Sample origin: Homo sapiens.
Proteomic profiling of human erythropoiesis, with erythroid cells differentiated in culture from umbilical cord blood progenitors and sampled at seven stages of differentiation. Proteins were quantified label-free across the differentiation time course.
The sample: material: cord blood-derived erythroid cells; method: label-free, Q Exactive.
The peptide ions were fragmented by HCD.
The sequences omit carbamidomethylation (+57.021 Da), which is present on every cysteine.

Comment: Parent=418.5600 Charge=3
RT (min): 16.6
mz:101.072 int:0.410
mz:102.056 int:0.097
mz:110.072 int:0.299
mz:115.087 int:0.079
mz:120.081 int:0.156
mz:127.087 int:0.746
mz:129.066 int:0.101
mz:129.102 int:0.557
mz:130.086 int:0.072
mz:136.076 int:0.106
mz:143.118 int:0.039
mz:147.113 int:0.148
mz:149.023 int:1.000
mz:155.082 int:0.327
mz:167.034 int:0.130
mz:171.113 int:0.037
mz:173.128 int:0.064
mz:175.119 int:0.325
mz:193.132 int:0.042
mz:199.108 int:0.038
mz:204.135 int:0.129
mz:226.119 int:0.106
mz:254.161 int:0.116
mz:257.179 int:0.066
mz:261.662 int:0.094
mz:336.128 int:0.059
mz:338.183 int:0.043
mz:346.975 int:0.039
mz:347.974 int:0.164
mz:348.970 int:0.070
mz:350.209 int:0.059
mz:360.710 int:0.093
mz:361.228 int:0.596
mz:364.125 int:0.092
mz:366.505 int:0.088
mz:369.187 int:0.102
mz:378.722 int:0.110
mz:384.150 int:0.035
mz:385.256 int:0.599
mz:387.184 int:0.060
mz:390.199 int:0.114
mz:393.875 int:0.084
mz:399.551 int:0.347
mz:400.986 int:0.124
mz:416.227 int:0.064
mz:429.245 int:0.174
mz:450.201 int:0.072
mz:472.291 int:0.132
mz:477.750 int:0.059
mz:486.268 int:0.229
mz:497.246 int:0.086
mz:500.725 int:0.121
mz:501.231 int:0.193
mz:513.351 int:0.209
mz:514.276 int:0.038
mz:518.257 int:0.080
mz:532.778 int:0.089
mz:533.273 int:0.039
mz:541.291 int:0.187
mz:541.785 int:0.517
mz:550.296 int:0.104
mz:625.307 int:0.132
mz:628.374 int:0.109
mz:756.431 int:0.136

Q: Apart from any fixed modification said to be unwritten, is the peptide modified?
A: None to report.

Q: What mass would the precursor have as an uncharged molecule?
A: From (m/z − 1.00728) × 3 we get 1252.658 Da.

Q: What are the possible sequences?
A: GPQNTGADKPLR (confidence 0.99)

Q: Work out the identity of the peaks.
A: 127.087 = a2 | 385.256 = y3 | 541.785 = y10-NH3++ | 101.072 = imm(Q) | 399.551 = y11+++ | 155.082 = b2 | 175.119 = y1 | 486.268 = y9++ | 513.351 = y4 | 541.291 = y10-H2O++ | 429.245 = y8++ | 756.431 = y7 | 378.722 = y7++ | 628.374 = y5 | 550.296 = y10++ | 257.179 = y4++ | 350.209 = y6++ | 477.750 = y9-NH3++ | 193.132 = y3++